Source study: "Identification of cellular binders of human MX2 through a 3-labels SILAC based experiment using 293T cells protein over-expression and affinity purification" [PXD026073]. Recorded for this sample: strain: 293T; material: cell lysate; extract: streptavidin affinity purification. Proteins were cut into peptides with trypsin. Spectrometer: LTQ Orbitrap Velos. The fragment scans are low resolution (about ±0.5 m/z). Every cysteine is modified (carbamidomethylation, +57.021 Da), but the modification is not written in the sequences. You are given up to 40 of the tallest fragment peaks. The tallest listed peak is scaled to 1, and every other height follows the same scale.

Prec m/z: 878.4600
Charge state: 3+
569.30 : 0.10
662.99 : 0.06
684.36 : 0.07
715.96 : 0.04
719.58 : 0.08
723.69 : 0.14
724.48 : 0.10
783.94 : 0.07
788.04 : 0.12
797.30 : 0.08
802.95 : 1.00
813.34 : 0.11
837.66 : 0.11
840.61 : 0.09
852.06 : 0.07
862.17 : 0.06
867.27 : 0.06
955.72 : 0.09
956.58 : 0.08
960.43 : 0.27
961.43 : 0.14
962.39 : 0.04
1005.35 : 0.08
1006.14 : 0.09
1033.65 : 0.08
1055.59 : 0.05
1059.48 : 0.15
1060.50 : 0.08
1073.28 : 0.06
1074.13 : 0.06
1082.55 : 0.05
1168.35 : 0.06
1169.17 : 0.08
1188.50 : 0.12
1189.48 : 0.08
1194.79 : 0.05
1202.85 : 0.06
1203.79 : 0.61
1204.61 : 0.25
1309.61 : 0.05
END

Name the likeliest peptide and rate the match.
NLPYK[+8.0142]VTQDELK[+8.0142]EVFEDAAEIR[+10.0083] (prob. 0.99)

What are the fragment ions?
- y20 3+, 802.95
- y20 2+, 1203.79
- y8, 960.43
- y9, 1059.48
- y8 isotope, 961.43
- b12 2+, 723.69
- b13 2+, 788.04
- y10, 1188.50
- b14 2+, 837.66
- y7, 813.34
- y5, 569.30
- y21 3+, 840.61
- y9 isotope, 1060.50
- y10 isotope, 1189.48
- y17 2+, 1005.35
- y12 2+, 719.58
- y13 2+, 783.94
- y6, 684.36
- y11 2+, 662.99
- b11, 1309.61

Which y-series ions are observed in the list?
y5, y6, y7, y8, y9, y10, y11, y12, y13, y17, y20 and y21.

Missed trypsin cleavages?
Missed cleavages: none.

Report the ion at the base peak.
The m/z 802.95 peak is y20 3+, meaning the last 20 residues (PYKVTQDELKEVFEDAAEIR), charge 3+.